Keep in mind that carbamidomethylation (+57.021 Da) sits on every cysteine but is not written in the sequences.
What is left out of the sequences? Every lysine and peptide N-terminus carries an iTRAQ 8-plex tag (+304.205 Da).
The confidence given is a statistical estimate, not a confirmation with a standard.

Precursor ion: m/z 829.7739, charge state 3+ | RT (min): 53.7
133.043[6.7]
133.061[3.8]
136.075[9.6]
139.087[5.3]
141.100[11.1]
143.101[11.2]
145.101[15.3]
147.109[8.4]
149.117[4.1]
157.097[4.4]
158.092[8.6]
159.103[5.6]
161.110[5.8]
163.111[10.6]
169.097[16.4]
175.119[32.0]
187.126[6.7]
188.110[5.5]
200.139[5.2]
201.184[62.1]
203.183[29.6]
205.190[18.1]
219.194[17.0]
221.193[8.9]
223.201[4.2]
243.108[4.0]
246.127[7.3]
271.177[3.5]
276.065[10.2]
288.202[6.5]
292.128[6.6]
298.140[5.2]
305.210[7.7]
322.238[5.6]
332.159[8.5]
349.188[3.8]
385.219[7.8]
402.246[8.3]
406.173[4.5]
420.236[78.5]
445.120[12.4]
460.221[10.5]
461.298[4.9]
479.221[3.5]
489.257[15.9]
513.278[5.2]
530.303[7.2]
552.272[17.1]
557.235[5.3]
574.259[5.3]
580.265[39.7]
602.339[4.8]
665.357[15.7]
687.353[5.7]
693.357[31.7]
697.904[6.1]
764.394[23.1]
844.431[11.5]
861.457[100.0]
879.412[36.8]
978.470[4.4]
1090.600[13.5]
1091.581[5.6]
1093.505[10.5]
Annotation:
133.043,C(cam) immonium
136.075,Y immonium
141.100,int. PA-CO
158.092,y1-NH3
169.097,int. PA
175.119,y1
243.108,int. QN
271.177,y2-NH3
288.202,y2
292.128,int. YQ
305.210,tag ion
332.159,int. PAY
385.219,y3-NH3
402.246,y3
406.173,int. YQN
420.236,b1
460.221,int. PAYQ
513.278,y4-NH3
530.303,y4
552.272,a2
574.259,int. PAYQN
580.265,b2
665.357,a3
687.353,int. PAYQNL
693.357,b3
697.904,y9 2+
764.394,b4
844.431,y7-NH3
861.457,y7
879.412,b5
978.470,b6
1093.505,b7
What it could be: {"DCLADVDTKPAYQNLR": "high"}
Formula: C93[13C]14H175N29[15N]2O34S
Theoretical neutral mass: 2486.3049 Da
Precursor error: -2.0 ppm
Bonds covered: 12 of 15
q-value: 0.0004
Precursor neutral mass: 2486.300 Da
Order taken from the database: T8-K9, P10-Y12

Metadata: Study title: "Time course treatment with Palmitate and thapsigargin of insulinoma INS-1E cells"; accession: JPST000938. Origin (species): Rattus rattus. The sample: material: INS-1E insulinoma cells; strain: INS-1E. The proteins underwent trypsin digestion. Tandem mass spectra were obtained on LTQ Orbitrap Velos by means of HCD fragmentation.